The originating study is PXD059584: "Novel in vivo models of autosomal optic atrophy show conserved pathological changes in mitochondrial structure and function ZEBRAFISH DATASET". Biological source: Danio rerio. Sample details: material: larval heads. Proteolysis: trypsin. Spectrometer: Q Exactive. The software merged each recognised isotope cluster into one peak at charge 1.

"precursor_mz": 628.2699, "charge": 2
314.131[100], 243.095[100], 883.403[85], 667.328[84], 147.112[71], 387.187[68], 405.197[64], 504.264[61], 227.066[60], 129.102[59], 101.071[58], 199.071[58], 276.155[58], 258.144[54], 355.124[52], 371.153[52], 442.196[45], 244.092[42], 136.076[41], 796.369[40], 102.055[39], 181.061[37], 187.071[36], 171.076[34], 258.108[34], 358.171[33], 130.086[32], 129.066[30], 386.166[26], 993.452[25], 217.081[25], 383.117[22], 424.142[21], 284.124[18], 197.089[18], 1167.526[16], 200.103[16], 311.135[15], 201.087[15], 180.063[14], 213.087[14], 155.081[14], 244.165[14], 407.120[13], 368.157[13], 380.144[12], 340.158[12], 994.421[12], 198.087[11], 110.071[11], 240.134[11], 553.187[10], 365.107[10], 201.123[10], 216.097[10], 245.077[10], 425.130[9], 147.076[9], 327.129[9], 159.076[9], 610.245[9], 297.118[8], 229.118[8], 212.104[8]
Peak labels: {"y7+": 883.403, "y5+": 667.328, "y1+": 147.112, "y3-H2O+": 387.187, "y3+": 405.197, "y4+": 504.264, "b2-H2O+": 227.066, "y1-H2O+": 129.102, "Imm-Q": 101.071, "y2+": 276.155, "y2-H2O+": 258.144, "b3-H2O+": 355.124, "internal DQ": 244.092, "Imm-Y": 136.076, "y6+": 796.369, "a1+": 102.055, "y1-NH3+": 130.086, "y8-H2O+": 993.452, "a2+": 217.081, "internal SEY": 380.144, "internal QS-H2O": 198.087, "internal VE-CO": 201.123, "internal QS": 216.097, "b2+": 245.077, "internal VE": 229.118}
Candidate sequences: {"EDQSEYVEEK": "99%"}
PTMs: none | Elemental formula: C52H78N12O24 | Mass error: +0.0 ppm | Intensity explained: 54% | Backbone bonds with an ion: 8 of 9 | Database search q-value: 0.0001 | Measured neutral mass: 1254.525 Da | Order taken from the database: E1-D2